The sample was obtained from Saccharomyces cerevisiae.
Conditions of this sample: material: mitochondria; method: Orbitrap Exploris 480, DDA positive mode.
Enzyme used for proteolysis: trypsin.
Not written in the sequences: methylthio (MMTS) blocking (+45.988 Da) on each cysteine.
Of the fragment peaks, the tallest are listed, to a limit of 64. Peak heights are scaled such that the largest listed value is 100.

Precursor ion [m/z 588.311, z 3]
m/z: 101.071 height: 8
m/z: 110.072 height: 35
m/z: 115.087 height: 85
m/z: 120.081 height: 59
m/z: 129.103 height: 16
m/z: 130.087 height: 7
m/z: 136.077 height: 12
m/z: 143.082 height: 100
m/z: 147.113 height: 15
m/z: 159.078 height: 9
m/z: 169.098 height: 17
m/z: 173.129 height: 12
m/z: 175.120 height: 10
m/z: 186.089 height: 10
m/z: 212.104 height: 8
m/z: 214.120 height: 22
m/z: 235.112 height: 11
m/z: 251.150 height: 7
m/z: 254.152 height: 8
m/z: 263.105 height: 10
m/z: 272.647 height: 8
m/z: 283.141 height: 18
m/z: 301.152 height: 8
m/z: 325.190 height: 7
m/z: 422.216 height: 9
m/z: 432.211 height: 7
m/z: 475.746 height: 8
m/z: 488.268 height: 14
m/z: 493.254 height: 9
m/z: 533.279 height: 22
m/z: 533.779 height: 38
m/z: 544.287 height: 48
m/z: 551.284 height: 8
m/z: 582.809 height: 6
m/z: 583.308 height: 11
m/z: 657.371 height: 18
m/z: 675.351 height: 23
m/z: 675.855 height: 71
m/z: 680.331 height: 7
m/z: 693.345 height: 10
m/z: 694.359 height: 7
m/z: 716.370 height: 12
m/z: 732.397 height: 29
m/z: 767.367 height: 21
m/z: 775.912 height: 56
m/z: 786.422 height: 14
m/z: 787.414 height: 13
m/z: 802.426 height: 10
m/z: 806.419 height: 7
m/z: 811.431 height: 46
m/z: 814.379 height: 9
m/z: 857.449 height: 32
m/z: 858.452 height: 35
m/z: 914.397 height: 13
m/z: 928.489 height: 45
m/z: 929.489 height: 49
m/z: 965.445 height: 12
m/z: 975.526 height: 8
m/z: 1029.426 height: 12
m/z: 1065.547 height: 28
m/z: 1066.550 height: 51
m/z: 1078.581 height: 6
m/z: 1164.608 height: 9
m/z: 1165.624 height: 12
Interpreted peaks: 101.071 imm. Q; 110.072 imm. H; 115.087 a2; 143.082 b2; 159.078 AS internal; 175.120 y1; 186.089 GQ internal; 214.120 b3; 272.647 y5(2+); 283.141 b4-H2O; 301.152 b4; 422.216 GQVH internal; 533.279 y10(2+); 544.287 y5; 582.809 y11(2+); 657.371 y6; 675.351 y13(2+); 786.422 y7; 857.449 y8; 928.489 y9; 929.489 y9+i; 1065.547 y10; 1164.608 y11
First choice: AAASIGQVHAAELPSGQR
Confidence: high, 99%
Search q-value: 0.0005
Species: Saccharomyces cerevisiae
Observed mass: 1761.911 Da
Cleavage: one end was not made by the enzyme